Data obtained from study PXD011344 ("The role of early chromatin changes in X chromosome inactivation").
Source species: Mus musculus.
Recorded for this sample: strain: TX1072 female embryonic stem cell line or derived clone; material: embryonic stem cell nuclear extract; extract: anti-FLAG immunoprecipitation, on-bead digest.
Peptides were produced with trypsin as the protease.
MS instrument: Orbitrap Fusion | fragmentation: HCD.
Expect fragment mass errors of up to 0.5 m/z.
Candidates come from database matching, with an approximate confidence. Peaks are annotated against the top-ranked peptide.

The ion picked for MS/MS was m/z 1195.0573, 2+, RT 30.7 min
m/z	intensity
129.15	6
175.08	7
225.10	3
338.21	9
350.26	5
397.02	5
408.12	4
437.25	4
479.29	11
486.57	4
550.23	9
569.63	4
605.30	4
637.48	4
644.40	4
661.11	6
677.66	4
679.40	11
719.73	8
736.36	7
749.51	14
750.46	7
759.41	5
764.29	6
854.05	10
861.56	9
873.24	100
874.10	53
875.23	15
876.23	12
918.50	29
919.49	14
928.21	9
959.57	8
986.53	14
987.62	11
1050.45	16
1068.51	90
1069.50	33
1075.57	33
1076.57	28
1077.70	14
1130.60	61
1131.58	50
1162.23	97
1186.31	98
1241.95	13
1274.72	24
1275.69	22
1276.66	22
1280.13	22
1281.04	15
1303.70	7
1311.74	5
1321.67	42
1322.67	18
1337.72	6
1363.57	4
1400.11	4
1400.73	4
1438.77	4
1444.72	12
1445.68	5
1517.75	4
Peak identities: 175.08 (y1 +R); 338.21 (y2 +Y); 437.25 (y3 +V); 1068.51 (y9); 350.26 (b3 +VLH); 479.29 (b4 +E); 550.23 (b5 +A); 679.40 (b6 +E); 736.36 (b7 +G); 873.24 (b8 +H); 986.53 (b9 +I); 1321.67 (b12 +VTC[+31.9898]); 605.30 (y5-H2O); 1050.45 (y9-H2O); 1303.70 (b12-H2O); 1186.31 (p-H2O(2+)); 874.10 (b8 M+1); 1069.50 (y9 M+1); 1322.67 (b12 M+1)
Rank 1: VLHEAEGHIVTC[+31.9898]ETNTGEVYR
Estimated probability: 0.85
PTMs: dioxidation on C12; Calculated mass: 2388.1016 Da; Error: -0.6 ppm; Matched intensity: 45%; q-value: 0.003; Organism: Mus musculus; Residues the ladder does not order: V1-H3, V10-C12, E13-E18